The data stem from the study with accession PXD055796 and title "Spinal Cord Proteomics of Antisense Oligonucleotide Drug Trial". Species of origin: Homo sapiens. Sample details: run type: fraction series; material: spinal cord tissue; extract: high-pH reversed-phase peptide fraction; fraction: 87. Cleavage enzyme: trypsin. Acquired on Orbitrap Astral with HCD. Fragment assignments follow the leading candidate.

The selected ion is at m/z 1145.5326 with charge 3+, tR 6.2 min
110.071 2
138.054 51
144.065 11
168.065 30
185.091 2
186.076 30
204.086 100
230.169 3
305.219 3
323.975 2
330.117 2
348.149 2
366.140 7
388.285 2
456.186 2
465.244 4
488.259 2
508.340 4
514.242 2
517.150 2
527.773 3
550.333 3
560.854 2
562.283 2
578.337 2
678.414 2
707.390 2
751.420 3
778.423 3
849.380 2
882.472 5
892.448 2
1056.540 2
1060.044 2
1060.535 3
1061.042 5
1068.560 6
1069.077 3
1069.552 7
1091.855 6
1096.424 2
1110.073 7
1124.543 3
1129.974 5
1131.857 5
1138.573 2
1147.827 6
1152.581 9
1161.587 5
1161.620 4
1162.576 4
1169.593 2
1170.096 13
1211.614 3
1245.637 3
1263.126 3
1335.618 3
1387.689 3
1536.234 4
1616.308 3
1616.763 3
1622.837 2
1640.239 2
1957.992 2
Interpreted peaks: 204.086: oxonium HexNAc, 138.054: oxonium HexNAc fragment, 168.065: oxonium HexNAc-2H2O, 186.076: oxonium HexNAc-H2O, 1170.096: Y1++, 144.065: oxonium HexNAc fragment, 366.140: oxonium HexHexNAc, 1068.560: Y0++, 882.472: y5, 465.244: b1, 508.340: y2, 1245.637: y8, 1124.543: b7-NH3, 751.420: y4, 550.333: a2, 578.337: b2
Call: (+304.21)-C(+57.02)IQAN(+1298.48)YSLMENGK(+304.21), probability 90%
Chemical formula: C129[13C]14H234N24[15N]4O63S2
Monoisotopic mass: 3433.5760 Da
Explained intensity: 65%
Organism: Homo sapiens
Neutral mass: 3433.576 Da
Order taken from the database: Q3-N5, Y6-L8, E10-N11, G12-K13